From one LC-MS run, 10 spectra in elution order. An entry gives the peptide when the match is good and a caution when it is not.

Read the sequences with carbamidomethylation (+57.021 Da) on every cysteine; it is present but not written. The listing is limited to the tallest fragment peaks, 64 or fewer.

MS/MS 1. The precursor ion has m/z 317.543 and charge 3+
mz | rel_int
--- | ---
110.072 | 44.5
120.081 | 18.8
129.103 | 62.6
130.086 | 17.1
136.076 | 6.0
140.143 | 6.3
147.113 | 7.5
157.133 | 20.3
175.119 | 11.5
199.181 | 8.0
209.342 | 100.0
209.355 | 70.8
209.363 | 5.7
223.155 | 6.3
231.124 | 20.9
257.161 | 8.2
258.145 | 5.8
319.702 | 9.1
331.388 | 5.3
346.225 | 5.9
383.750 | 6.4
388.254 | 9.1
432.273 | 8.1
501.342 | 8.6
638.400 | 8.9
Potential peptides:
#1 ALKHILQK (prob. 98%)
Ion assignments: y1-H2O at 129.103, imm(H) at 110.072, a2 at 157.133, y1-NH3 at 130.086, y5^2 at 319.702, y3 at 388.254, y5 at 638.400, y4 at 501.342, y2-H2O at 257.161, b4-H2O at 432.273, y1 at 147.113, y6^2 at 383.750, y2-NH3 at 258.145

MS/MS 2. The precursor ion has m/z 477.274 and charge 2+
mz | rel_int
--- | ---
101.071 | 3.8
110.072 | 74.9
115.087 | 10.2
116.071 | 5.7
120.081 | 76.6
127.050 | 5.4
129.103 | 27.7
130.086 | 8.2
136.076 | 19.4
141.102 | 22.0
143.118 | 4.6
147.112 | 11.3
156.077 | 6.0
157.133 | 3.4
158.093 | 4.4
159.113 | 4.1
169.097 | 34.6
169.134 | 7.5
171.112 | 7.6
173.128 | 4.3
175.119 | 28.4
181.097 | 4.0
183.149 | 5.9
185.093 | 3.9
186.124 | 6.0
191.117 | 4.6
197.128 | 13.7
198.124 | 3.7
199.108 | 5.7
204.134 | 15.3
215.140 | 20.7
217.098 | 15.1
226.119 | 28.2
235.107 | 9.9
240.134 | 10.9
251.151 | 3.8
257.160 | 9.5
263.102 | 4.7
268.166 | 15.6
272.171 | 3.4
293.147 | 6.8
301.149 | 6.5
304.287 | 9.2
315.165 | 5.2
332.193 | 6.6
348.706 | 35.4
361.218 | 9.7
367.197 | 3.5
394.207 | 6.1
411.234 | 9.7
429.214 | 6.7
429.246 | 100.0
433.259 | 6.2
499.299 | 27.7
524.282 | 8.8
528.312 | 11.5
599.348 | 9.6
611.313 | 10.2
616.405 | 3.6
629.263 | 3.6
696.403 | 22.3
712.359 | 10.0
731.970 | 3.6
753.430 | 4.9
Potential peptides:
#1 GSLPAVPQGK (prob. 99%)
Ion assignments: y4 at 429.246, y7^2 at 348.706, y1-H2O at 129.103, y7 at 696.403, int PAV at 268.166, y2 at 204.134, y5 at 528.312, y1 at 147.112, b3-H2O at 240.134, y4-H2O at 411.234, y6 at 599.348, y1-NH3 at 130.086, y3 at 332.193, y2-H2O at 186.124, b2-H2O at 127.050, y3-NH3 at 315.165, imm(Q) at 101.071

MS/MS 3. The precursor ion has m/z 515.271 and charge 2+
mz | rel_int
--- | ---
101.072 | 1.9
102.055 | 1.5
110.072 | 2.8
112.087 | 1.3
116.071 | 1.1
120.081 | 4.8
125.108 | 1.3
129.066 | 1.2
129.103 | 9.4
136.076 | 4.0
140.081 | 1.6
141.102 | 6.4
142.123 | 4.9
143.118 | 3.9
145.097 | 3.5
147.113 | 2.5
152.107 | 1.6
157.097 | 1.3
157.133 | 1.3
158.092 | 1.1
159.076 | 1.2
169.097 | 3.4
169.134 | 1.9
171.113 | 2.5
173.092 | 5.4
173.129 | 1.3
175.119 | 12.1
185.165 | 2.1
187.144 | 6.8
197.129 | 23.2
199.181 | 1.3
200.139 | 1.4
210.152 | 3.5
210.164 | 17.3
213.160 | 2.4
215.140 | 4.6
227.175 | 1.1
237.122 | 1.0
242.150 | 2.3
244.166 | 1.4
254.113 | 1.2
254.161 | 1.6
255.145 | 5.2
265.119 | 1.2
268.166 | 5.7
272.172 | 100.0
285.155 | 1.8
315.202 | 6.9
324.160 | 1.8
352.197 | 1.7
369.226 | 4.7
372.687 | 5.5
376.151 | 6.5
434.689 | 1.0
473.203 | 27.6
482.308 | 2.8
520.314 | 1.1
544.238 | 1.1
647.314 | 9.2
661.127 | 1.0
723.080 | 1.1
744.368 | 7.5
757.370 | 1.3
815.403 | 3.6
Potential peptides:
#1 LTAPPYDPR (prob. 80%)
Ion assignments: y2 at 272.172, int PPYD at 473.203, b2-H2O at 197.129, y1 at 175.119, y5 at 647.314, y6 at 744.368, a2 at 187.144, int PYD at 376.151, int AP-CO at 141.102, b3-H2O at 268.166, y6^2 at 372.687, int TA at 173.092, y2-NH3 at 255.145, b2 at 215.140, imm(Y) at 136.076, y7 at 815.403, int TA-CO at 145.097, int AP at 169.097, y5^2 at 324.160, y2-H2O at 254.161, imm(R-NH3) at 112.087, y1-NH3 at 158.092

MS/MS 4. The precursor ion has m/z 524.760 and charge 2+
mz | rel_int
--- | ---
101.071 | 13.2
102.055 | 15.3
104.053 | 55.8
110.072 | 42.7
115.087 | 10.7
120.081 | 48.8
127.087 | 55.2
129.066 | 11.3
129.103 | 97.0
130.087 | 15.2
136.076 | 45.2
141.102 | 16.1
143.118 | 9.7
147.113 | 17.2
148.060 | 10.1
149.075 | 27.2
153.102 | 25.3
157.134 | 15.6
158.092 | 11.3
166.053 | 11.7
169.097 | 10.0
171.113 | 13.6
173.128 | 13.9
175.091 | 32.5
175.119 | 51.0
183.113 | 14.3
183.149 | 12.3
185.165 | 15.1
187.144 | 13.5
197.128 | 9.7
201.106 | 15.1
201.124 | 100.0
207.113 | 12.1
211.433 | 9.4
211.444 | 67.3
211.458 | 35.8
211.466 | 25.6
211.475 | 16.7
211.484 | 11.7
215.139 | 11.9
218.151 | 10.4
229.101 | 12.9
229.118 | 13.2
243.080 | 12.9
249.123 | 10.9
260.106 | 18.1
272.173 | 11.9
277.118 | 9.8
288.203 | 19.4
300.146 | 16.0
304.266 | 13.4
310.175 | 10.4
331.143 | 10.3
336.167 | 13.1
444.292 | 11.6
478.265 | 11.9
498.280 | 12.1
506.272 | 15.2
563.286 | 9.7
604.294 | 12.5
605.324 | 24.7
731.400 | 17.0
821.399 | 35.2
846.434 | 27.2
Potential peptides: unassigned

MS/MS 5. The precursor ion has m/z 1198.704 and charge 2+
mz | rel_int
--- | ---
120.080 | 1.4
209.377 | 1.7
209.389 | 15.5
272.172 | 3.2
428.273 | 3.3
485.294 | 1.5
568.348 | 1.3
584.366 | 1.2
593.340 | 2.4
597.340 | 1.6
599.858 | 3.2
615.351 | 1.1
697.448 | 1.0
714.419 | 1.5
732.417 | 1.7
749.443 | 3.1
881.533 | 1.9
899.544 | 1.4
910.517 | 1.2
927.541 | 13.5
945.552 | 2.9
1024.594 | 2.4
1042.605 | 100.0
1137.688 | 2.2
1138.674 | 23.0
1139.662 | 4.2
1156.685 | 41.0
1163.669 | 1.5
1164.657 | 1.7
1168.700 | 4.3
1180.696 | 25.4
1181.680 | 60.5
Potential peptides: unidentified

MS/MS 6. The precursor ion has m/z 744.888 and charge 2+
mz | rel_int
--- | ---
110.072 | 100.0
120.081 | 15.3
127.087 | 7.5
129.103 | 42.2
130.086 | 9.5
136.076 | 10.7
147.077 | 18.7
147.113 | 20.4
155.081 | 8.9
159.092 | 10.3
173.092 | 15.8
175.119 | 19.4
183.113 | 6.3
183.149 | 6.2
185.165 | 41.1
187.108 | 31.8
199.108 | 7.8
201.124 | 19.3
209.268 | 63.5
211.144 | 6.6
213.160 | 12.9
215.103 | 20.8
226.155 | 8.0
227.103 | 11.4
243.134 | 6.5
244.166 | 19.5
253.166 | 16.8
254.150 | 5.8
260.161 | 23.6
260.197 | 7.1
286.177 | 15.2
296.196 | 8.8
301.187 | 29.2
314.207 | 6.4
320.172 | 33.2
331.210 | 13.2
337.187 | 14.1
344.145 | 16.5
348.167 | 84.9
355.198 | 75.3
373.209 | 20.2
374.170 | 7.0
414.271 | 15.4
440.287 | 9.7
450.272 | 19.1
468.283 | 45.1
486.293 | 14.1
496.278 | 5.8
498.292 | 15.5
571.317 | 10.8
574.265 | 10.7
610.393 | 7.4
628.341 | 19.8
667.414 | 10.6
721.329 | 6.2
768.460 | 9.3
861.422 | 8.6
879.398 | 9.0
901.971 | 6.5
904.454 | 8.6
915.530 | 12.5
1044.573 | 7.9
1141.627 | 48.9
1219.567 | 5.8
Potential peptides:
#1 LRWEFEPAEGVR (prob. 55%)
Ion assignments: y6 at 628.341, y1 at 175.119, b2-NH3 at 253.166, imm(F) at 120.081, y3 at 331.210, imm(W) at 159.092, b6 at 861.422, y8 at 904.454, y10 at 1219.567

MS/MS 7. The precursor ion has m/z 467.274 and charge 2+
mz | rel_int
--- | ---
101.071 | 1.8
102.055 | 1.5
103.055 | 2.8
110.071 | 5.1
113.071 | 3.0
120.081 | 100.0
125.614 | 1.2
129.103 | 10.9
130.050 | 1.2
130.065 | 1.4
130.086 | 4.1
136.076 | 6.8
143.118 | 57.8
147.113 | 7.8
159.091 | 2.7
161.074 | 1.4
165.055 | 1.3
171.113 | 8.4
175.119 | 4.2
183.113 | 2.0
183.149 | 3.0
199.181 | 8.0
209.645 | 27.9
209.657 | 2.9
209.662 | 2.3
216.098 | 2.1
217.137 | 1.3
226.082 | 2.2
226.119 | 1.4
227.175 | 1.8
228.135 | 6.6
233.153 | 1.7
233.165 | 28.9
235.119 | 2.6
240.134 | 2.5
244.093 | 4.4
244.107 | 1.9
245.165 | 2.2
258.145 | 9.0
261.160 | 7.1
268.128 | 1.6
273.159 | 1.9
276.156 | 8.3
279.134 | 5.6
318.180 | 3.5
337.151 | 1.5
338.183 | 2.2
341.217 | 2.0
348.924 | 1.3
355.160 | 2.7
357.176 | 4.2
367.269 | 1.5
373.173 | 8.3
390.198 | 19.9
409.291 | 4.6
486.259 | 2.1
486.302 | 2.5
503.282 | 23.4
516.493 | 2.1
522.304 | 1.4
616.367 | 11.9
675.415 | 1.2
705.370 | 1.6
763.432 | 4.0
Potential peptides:
#1 GLFIINEK (prob. 95%)
Ion assignments: imm(F) at 120.081, a2 at 143.118, int LF-CO at 233.165, y4 at 503.282, y3 at 390.198, y5 at 616.367, y1-H2O at 129.103, y2-H2O at 258.145, b2 at 171.113, y2 at 276.156, y3-NH3 at 373.173, int II-CO at 199.181, y1 at 147.113, int LF at 261.160, int IN at 228.135, int NE at 244.093, int INE at 357.176, y1-NH3 at 130.086, y6 at 763.432, b3 at 318.180, int NE-H2O at 226.082, y4-NH3 at 486.259, int NE-CO at 216.098, int IIN at 341.217, int II at 227.175, imm(E) at 102.055

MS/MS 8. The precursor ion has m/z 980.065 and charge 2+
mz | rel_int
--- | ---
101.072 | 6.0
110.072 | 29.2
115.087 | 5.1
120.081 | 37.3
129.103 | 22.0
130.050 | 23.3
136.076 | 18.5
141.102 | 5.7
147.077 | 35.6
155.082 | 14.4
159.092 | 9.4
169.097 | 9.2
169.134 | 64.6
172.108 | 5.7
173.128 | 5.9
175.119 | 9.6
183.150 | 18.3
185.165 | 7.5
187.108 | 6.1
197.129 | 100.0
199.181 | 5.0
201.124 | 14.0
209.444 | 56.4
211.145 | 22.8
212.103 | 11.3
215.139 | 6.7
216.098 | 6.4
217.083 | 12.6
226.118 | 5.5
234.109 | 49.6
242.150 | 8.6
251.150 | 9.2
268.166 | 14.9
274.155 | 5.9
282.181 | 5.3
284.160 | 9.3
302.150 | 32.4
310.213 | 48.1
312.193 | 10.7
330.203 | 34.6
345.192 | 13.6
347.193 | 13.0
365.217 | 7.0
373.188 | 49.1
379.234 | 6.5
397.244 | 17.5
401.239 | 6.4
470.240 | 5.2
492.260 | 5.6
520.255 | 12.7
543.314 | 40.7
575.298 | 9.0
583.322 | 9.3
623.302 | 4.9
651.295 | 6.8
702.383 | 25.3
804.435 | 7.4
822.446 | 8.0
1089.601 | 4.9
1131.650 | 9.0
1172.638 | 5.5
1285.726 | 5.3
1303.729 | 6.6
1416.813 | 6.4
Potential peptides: no confident match

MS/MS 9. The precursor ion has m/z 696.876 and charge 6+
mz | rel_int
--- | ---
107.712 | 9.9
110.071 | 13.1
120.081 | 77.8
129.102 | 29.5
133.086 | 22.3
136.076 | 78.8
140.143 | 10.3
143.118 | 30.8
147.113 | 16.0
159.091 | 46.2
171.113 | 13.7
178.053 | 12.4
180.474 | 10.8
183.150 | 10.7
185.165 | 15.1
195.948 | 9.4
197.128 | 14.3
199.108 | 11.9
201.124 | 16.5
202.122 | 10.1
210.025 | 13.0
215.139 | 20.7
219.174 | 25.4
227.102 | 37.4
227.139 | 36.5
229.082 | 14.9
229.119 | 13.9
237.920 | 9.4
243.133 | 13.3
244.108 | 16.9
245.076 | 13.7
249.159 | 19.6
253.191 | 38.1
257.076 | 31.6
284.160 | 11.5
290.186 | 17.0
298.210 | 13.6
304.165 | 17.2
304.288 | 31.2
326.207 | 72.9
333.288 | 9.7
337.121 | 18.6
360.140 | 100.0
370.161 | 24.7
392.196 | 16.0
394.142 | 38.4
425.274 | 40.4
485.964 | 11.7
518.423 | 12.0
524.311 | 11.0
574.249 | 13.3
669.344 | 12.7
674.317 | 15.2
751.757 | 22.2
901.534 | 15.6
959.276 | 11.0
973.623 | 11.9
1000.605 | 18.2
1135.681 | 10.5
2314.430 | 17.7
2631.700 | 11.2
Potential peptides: not identified

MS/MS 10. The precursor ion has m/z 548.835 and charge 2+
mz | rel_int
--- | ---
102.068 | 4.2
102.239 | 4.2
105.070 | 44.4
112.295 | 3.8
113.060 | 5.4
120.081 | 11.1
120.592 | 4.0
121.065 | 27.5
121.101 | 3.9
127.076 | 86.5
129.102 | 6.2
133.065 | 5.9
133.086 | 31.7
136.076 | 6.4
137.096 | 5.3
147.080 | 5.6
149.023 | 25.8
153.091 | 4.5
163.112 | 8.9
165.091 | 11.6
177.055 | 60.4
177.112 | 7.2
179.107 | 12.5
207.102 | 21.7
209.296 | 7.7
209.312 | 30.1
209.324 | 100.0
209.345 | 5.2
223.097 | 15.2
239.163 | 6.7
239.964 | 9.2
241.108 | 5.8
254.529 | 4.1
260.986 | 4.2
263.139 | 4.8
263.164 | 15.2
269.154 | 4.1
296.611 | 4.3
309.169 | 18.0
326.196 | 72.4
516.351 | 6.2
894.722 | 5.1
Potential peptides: no peptide assigned

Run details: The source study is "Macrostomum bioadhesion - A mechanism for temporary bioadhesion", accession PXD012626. Biological source: Macrostomum lignano. Recorded for this sample: strain: DV1. Proteolysis: trypsin. Which instrument and fragmentation? Q Exactive and HCD.